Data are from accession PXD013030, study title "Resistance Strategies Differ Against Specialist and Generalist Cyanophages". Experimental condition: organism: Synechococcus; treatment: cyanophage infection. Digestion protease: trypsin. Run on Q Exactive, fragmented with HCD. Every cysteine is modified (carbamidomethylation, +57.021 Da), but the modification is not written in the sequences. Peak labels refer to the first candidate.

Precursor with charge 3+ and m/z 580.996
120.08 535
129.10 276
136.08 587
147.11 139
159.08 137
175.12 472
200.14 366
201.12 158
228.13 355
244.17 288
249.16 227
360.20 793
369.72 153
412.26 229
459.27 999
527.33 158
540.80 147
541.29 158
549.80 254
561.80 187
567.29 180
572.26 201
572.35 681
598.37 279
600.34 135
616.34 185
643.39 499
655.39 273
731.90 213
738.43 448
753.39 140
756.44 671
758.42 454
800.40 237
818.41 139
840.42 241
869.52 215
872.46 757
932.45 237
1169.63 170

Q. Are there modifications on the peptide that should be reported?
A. No, none.

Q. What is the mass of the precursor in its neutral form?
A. Using (m/z − 1.00728) × 3, the mass is 1739.966 Da.

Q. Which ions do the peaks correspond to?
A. 175.12 (y1+), 360.20 (y3+), 459.27 (y4+), 572.35 (y5+), 643.39 (y6+), 758.42 (y7+), 872.46 (y8+), 527.33 (b5+), 598.37 (b6+), 655.39 (b7+), 756.44 (b8+), 869.52 (b9+), 549.80 (b11++), 1169.63 (b12+), 120.08 (b2-NH3++), 738.43 (b8-H2O+), 369.72 (b8-H2O++), 540.80 (b11-H2O++), 159.08 (int. GT), 200.14 (int. LN-CO), 228.13 (int. LN)

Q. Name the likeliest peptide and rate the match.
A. RVIGTAGTLNDALVGQR
Probability correct: 99%

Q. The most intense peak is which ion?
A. m/z 459.27 corresponds to y4+, i.e. the last 4 residues (VGQR), charge 1+.

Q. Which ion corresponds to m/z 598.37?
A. m/z 598.37 is identified as b6+, representing the first 6 residues (RVIGTA), charge 1+.

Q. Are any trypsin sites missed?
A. missed=1; after R1.